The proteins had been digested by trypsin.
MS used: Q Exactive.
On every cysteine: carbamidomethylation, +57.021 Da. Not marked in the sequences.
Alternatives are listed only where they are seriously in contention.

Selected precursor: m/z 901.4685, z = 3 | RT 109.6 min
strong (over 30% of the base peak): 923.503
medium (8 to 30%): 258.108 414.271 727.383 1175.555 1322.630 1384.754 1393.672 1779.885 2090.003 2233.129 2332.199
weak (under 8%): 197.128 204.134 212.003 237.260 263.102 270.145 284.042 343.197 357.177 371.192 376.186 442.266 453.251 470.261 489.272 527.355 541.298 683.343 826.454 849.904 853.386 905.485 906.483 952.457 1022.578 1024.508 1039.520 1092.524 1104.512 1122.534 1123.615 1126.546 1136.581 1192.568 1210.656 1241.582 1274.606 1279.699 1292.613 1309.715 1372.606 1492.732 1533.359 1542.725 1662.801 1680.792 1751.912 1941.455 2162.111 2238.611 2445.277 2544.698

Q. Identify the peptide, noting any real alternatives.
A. GAEIVADTFRDFAVSTVPVSGASHLR, 99%

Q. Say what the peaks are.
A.
923.503,y9
1393.672,b13
727.383,y7
2233.129,y21
2332.199,y22
1779.885,b17
1322.630,b12
258.108,b3
1175.555,b11
1210.656,y12
1492.732,b14
371.192,b4
1123.615,y11
1022.578,y10
2162.111,y20
1662.801,b16-H2O
470.261,b5
826.454,y8
906.483,y9-NH3
2445.277,y23
197.128,internal-VP
343.197,a4
1309.715,y13
263.102,internal-DF
541.298,b6
905.485,y9-H2O
442.266,a5
453.251,y9-H2O²⁺

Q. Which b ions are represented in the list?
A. b3, b4, b5, b6, b11, b12, b13, b14 and b17.

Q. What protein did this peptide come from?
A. Putative hydrolase DDAH2 (Ddah2, Q6MG60), residues 148 to 173.